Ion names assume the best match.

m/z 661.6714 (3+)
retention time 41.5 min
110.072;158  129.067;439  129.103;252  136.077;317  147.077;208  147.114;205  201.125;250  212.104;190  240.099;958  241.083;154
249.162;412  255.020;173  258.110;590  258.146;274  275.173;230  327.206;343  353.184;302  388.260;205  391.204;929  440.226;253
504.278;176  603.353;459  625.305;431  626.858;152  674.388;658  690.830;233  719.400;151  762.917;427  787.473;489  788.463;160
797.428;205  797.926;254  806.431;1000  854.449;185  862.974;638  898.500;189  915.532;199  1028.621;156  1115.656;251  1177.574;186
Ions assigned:
  110.072 immonium H
  129.103 y(1)-H2O
  147.114 y(1)
  201.125 int(LS)
  240.099 b(2)-H2O
  241.083 b(2)-NH3
  258.110 b(2)
  258.146 y(2)-NH3
  275.173 y(2)
  353.184 b(3)-H2O
  388.260 y(3)
  603.353 y(5)
  626.858 y(11)++
  674.388 y(6)
  719.400 y(13)++
  762.917 y(14)++
  787.473 y(7)
  797.428 y(15)-H2O++
  797.926 y(15)-NH3++
  806.431 y(15)++
  854.449 b(16)++
  862.974 y(16)++
  898.500 y(8)-NH3
  915.532 y(8)
  1028.621 y(9)
  1115.656 y(10)
  1177.574 b(11)-H2O
Candidate peptides:
1. EQLSSANHSLQLASQIQK picked at isotope +1 | 0.90
Formula: C83H140N26O30
Calculated mass: 1981.0229 Da
Share of listed intensity explained: 68%
Cleavages seen: 14 of 17
Protein: Homeobox protein cut-like 1 (CUX1, P39880)
Species: Homo sapiens
Observed mass: 1981.992 Da (M+1 peak)
Order not shown by the fragments: E1-Q2, A6-N7, S14-Q15

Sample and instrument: Material from Homo sapiens was analysed. The proteins underwent trypsin digestion. Ions fragmented via HCD.